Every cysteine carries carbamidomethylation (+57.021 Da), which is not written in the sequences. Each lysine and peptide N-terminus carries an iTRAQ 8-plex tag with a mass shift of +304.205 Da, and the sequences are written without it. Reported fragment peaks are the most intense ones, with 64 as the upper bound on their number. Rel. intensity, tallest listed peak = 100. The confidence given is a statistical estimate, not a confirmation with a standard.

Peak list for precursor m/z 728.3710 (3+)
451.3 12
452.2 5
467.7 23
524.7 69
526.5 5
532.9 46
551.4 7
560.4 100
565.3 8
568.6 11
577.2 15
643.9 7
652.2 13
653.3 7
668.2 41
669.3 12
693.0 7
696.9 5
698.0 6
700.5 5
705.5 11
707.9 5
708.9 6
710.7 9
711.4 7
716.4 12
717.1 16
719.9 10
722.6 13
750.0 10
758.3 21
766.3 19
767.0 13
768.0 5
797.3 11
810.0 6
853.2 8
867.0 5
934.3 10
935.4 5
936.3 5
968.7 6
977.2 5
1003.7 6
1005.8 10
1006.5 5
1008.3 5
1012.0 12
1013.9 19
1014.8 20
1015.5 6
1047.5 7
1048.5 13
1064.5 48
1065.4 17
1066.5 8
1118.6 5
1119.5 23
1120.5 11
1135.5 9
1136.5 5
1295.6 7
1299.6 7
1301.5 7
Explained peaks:
y1+ +K	451.3
y2+ +N	565.3
y3+ +S	652.2
y5+ +SN	853.2
y7+ +PN	1064.5
y7++	532.9
y8+ +A	1135.5
y8++	568.6
y11++ +EHN	758.3
b3+ +TFD	668.2
b4+ +E	797.3
b5+ +H	934.3
b5++	467.7
b6+ +N	1048.5
b6++	524.7
b7+ +A	1119.5
b7++	560.4
b12++	810.0
b13++ +N	867.0
y4+ or b11++	766.3
precursor-H2O+++	722.6
y3+ isotope	653.3
b3+ isotope	669.3
b5+ isotope	935.4
y7+ isotope	1065.4
b7+ isotope	1120.5
y8+ isotope	1136.5
Putative peptide: TFDEHNAPNSNSNK
Estimated confidence: 99%
Alternatives: none
Elemental formula: C78[13C]14H143N27[15N]2O32; Mass error: +2.2 ppm; Share of listed intensity explained: 65%; Protein match: Protein phosphatase PP2A regulatory subunit B (CDC55, Q00362); Protein positions: 392-405; Residues whose order the peaks leave open: T1-D3, P8-N9, S10-N11

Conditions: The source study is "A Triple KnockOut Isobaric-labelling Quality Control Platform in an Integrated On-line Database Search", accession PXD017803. The biological material was derived from Saccharomyces cerevisiae. Digestion enzyme: trypsin. Fragment ions were generated by CID. Low-resolution MS/MS; allow 0.5 m/z on fragment masses.